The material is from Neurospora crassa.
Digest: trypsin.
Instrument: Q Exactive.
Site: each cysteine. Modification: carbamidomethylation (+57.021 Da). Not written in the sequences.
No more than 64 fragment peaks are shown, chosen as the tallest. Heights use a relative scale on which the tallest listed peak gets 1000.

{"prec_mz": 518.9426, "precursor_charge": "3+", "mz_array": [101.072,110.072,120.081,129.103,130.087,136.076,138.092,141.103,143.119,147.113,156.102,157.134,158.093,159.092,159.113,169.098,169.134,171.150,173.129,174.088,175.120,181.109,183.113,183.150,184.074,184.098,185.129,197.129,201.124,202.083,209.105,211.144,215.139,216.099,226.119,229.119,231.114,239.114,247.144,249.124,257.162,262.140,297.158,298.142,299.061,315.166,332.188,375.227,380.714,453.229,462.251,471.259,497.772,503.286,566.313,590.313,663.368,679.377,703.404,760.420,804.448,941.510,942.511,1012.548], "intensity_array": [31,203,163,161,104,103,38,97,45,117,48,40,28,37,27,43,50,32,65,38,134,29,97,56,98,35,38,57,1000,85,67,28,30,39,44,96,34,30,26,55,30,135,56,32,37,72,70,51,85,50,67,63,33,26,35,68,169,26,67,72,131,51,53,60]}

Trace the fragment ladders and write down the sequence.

At charge 3+, a precursor m/z of 518.9426 gives a neutral mass of 1553.806 Da.

y series (read from the C-terminus; start 19.018, water plus a proton):
y1 147.113: +128.095 = K
y2 262.140: +115.027 = D
y3 375.227: +113.087 = L/I
y4 503.286: +128.059 = Q
y5 590.313: +87.027 = S
y6 703.404: +113.091 = L/I
y7 804.448: +101.044 = T
y8 941.510: +137.062 = H
y9 1012.548: +71.038 = A
MH+ exceeds the last y ion by 542.27, corresponding to residues left unassigned

Reading, N- to C-terminus: <gap 542.27>AHTLSQLDK (unresolved stretches are given as masses). L = Leu or Ile.

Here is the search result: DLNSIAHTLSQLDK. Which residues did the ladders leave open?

542.27 = DLNSI (calculated 542.270)
Peptide mass: 1553.805 Da (calculated).

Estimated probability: 0.99
Identified fragments: immonium Q (101.072), immonium H (110.072), y1-H2O (129.103), y1-NH3 (130.087), y1 (147.113), internal IA-CO (157.134), internal NS-CO (174.088), internal AH-CO (181.109), internal NS-H2O (184.074), internal IA (185.129), internal TL-H2O (197.129), a2 (201.124), internal NS (202.083), internal AH (209.105), internal TL (215.139), internal SQ (216.099), b2 (229.119), internal HT (239.114), y2 (262.140), a3 (315.166), y3 (375.227), y8-H2O++ (462.251), y8++ (471.259), y9-H2O++ (497.772), y4 (503.286), y5 (590.313), y6 (703.404), y7 (804.448), y8 (941.510), y8 M+1 (942.511), y9 (1012.548)